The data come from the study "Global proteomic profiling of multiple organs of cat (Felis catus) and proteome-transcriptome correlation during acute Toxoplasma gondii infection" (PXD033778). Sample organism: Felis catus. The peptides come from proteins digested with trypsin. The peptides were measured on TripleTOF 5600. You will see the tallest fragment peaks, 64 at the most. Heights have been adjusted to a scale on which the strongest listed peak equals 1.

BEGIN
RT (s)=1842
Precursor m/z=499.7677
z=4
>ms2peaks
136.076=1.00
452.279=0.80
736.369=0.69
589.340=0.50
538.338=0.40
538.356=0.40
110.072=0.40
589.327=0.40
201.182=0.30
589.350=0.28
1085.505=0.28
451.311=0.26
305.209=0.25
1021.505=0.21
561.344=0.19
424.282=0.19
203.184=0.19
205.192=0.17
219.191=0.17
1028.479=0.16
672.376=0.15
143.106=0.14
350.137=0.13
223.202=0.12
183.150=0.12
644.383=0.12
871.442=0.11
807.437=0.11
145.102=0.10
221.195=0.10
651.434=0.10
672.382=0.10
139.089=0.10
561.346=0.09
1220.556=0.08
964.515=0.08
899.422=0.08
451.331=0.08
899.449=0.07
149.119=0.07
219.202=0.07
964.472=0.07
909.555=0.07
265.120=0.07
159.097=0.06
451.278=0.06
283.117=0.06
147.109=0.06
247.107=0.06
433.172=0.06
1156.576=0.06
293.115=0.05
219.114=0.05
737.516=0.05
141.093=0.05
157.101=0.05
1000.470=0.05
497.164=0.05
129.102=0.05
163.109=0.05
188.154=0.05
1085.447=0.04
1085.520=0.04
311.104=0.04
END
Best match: [iTRAQ8plex]-FHM[Oxidation]YEGYPLSK[iTRAQ8plex], very strong, 99%
Modified residues: an iTRAQ 8-plex tag on the N-terminus, oxidation on M3 and an iTRAQ 8-plex tag on K11
Formula: C79[13C]14H138N20[15N]2O24S
Matched intensity: 54%
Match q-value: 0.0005
Source protein: Purine nucleoside phosphorylase (PNP, A0ABI7XWD4)
Residues: 99-109
Species: Felis catus
Order not shown by the fragments: Y7-P8
Assignments: {"451.311": "y1", "538.356": "y2", "651.434": "y3", "452.279": "b1", "589.340": "b2", "736.369": "b3", "899.449": "b4", "1028.479": "b5", "1085.505": "b6", "672.376": "b3-CH4SO", "1021.505": "b6-CH4SO", "424.282": "a1", "561.346": "a2", "871.442": "a4", "265.120": "YE-CO internal", "293.115": "YE internal", "311.104": "M[Oxidation]Y internal", "350.137": "YEG internal", "110.072": "immonium H", "136.076": "immonium Y"}